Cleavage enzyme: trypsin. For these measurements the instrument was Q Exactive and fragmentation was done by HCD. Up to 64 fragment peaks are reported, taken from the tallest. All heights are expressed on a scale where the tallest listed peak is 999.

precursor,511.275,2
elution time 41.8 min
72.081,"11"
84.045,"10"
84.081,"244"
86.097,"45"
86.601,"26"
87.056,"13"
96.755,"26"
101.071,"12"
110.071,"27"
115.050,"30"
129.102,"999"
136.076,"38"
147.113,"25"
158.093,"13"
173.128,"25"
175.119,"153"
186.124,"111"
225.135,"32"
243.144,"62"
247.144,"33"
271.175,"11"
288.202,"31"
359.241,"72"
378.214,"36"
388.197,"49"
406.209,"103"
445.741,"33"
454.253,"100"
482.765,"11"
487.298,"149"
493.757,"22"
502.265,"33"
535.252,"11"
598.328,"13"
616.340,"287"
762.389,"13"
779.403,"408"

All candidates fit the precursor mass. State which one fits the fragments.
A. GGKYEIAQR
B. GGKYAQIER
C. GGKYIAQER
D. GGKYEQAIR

D, sequence GGKYEQAIR. Counting the matched b and y ions gives 10 for A, 8 for B, 8 for C and 12 for D.

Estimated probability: 0.99
Peak identities: 84.045: immonium E-H2O | 84.081: immonium K-NH3 | 86.097: immonium L/I | 87.056: a2 | 101.071: immonium Q | 115.050: b2 | 136.076: immonium Y | 158.093: y1-NH3 | 175.119: y1 | 186.124: internal GK | 225.135: b3-H2O | 243.144: b3 | 271.175: y2-NH3 | 288.202: y2 | 359.241: y3 | 378.214: a4 | 388.197: b4-H2O | 406.209: b4 | 445.741: y7-NH3^2+ | 454.253: y7^2+ | 482.765: y8^2+ | 487.298: y4 | 502.265: precursor-H2O^2+ | 535.252: b5 | 598.328: y5-H2O | 616.340: y5 | 779.403: y6